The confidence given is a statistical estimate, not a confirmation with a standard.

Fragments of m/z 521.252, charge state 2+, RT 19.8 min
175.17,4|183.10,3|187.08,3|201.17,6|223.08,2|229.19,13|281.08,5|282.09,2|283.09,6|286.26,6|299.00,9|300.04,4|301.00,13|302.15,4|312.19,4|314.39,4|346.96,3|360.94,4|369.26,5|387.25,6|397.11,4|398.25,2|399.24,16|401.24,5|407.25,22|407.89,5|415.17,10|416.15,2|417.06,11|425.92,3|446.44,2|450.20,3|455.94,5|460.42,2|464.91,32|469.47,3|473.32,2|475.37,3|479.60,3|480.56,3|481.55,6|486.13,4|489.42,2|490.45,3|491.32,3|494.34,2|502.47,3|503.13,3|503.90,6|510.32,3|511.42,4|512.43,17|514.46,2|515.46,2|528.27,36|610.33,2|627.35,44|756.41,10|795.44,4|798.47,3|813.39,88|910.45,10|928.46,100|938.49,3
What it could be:
1. IDGEVESHR | 0.99
Modified residues: none; Monoisotopic mass: 1040.4887 Da; Bond coverage: 8 of 8; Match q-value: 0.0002; Measured neutral mass: 1040.489 Da; Order not fixed by the main ion series: none
Assigned peaks: y_1 = 175.17, a_2 = 201.17, b_2 = 229.19, b_3 = 286.26, y_2 = 312.19, a_4 = 387.25, b_4-H2O = 397.11, y_3 = 399.24, y_7^2 = 407.25, b_4 = 415.17, b_4 iso1 = 416.15, y_8^2 = 464.91, y_4-H2O = 510.32, p-H2O^2 = 512.43, y_4 = 528.27, y_5-NH3 = 610.33, y_5 = 627.35, y_6 = 756.41, y_7-H2O = 795.44, y_7 = 813.39, y_8-H2O = 910.45, y_8 = 928.46

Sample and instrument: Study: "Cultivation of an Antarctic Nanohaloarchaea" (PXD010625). Sample conditions: run type: fraction series; organism: Candidatus Nanohaloarchaeum antarcticus with Halorubrum lacusprofundi (enrichment co-culture); material: cells (whole cell protein extract); extract: SDS-PAGE gel slice, in-gel trypsin digest; fraction: gel slice 95-175 kDa. The digesting enzyme was trypsin. Note that the instrument was Orbitrap Fusion Lumos. Fragment masses are of low resolution, good to about 0.5 m/z.